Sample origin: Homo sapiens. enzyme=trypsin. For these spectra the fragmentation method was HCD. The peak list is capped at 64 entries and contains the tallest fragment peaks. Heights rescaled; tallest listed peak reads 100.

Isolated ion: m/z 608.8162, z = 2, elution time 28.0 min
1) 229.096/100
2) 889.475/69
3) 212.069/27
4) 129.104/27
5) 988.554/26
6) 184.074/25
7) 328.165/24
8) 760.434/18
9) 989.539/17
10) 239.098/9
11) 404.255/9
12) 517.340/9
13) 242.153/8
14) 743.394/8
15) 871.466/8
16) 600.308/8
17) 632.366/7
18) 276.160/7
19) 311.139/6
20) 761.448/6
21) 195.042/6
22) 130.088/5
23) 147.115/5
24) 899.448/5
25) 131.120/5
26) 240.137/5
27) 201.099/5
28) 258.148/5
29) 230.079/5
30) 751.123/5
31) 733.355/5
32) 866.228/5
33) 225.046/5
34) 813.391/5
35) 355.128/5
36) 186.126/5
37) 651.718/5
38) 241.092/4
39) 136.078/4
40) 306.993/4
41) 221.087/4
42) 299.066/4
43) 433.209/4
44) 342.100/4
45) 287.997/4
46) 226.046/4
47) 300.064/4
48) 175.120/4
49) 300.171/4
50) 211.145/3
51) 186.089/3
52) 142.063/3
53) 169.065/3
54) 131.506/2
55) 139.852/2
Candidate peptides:
1) NNVEQDLKEK	almost certain
PTMs: none
Molecular formula: C50H85N15O20
Explained intensity: 67%
Protein: Epidermal growth factor receptor substrate 15 (EPS15, P42566)
Protein positions: 350-359
Residues whose order the peaks leave open: none
Assignments: 147.115 y1, 276.160 y2, 404.255 y3, 517.340 y4, 632.366 y5, 760.434 y6, 889.475 y7, 988.554 y8, 229.096 b2, 328.165 b3, 813.391 b7, 129.104 y1-18, 130.088 y1-17, 258.148 y2-18, 743.394 y6-17, 871.466 y7-18, 212.069 b2-17, 311.139 b3-17, 201.099 a2, 300.171 a3, 600.308 parent-17^2